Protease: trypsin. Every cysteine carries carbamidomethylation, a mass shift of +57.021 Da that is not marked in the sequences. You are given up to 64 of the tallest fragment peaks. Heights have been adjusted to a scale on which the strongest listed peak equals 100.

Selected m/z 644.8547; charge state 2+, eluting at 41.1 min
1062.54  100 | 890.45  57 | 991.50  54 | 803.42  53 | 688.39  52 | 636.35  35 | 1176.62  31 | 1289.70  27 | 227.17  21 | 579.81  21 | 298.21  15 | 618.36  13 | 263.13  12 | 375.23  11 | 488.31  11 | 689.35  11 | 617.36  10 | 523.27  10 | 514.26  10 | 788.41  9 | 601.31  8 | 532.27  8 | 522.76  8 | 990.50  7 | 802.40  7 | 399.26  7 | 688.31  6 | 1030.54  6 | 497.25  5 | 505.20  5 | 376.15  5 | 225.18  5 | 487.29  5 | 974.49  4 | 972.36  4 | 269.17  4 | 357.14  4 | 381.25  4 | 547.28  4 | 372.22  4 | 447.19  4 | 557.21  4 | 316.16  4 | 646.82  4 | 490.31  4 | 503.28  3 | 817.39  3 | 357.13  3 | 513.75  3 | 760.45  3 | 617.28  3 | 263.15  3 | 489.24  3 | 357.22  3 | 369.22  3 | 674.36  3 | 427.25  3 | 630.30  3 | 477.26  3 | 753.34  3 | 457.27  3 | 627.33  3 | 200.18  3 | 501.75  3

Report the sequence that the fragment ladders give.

Precursor (2+) at m/z 644.8547: neutral mass 1287.695 Da.

Stepping through the y ions from the C-terminus, beginning from water plus a proton (19.018):
y 375.23: +356.21 = a gap, left open
y 488.31: +113.08 = L/I
y 617.36: +129.05 = E
y 688.39: +71.03 = A
y 803.42: +115.03 = D
y 890.45: +87.03 = S
y 991.50: +101.05 = T
y 1062.54: +71.04 = A
From the last y ion to the whole peptide (MH+): 226.16 = maybe L/I + L/I

Reading from the N-terminal end, the b series starts at a proton (1.007):
b2 227.17: +226.16 = maybe L/I + L/I
b3 298.21: +71.04 = A
b4 399.26: +101.05 = T
b6 601.31: +202.05 = a gap that could be D + S

Putting the steps together: <226.16>ATSDAEL<356.21>. This is not a full sequence. Each L may be isoleucine.

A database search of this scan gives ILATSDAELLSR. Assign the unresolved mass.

The gap of 226.16 is IL, calculated 226.168.
The gap of 356.21 is LSR, calculated 356.217.
Total: 1287.703 Da calculated, 1287.695 Da from the precursor.

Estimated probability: 0.99
Ions assigned:
375.23  y3
488.31  y4
617.36  y5
688.39  y6
803.42  y7
890.45  y8
991.50  y9
1062.54  y10
227.17  b2
298.21  b3
399.26  b4
601.31  b6
357.22  y3-H2O
974.49  y9-NH3
522.76  y10-H2O²⁺
579.81  y11-NH3²⁺
381.25  b4-H2O
636.35  parent-NH3²⁺